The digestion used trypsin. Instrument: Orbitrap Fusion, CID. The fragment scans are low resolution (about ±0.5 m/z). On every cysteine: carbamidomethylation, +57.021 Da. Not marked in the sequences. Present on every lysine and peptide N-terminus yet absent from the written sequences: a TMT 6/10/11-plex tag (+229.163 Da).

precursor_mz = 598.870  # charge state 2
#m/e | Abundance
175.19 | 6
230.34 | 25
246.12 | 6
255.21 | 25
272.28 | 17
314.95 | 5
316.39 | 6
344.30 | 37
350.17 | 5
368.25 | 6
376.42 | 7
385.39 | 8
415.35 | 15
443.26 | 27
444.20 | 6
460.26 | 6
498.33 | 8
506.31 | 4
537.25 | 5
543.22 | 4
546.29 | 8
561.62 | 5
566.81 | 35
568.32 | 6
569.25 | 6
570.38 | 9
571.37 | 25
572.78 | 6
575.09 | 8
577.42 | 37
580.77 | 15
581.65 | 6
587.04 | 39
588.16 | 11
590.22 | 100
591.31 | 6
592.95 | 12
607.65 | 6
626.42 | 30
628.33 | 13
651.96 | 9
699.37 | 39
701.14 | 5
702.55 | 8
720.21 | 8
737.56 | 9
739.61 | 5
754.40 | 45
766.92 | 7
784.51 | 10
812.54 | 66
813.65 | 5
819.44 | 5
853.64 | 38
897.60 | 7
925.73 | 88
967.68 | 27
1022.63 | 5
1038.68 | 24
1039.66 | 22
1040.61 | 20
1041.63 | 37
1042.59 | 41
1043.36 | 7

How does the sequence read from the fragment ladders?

The 2+ precursor ion, m/z 598.870, has neutral mass 1195.725 Da.

Reading from the C-terminal end, the y series starts at water plus a proton (19.018):
y1 175.19: +156.17 = R
y2 272.28: +97.09 = P
y3 385.39: +113.11 = L/I
y4 498.33: +112.94 = L/I
y ion 626.42: +128.09 = a mass that would fit Q, or A + G
y ion 754.40: +127.98 = Q
y ion 853.64: +99.24 = V
Between the last y ion and the whole peptide (MH+): 343.09 = N with the terminal +229.16

With a proton (1.007) as the starting point, the b ladder from the N-terminus reads:
b1 344.30: +343.29 = N with the terminal +229.16
b2 443.26: +98.96 = V
b3 571.37: +128.11 = Q
b4 628.33: +56.96 = G
b5 699.37: +71.04 = A
b6 812.54: +113.17 = L/I
b7 925.73: +113.19 = L/I
b8 1022.63: +96.90 = P
Difference between MH+ less water and the last b ion: 156.09 = R

Peptide: NVQGALLPR | calculated mass: 1195.724 Da. These steps cannot tell L from I.

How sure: near certain
What each peak is:
m/z 175.19: y1
m/z 255.21: y2-NH3
m/z 272.28: y2
m/z 316.39: a1
m/z 344.30: b1
m/z 368.25: y3-NH3
m/z 385.39: y3
m/z 415.35: a2
m/z 443.26: b2
m/z 444.20: b2 isotope
m/z 498.33: y4
m/z 571.37: b3
m/z 590.22: precursor-H2O++
m/z 626.42: y6
m/z 628.33: b4
m/z 699.37: b5
m/z 737.56: y7-NH3
m/z 754.40: y7
m/z 784.51: a6
m/z 812.54: b6
m/z 813.65: b6 isotope
m/z 853.64: y8
m/z 897.60: a7
m/z 925.73: b7
m/z 1022.63: b8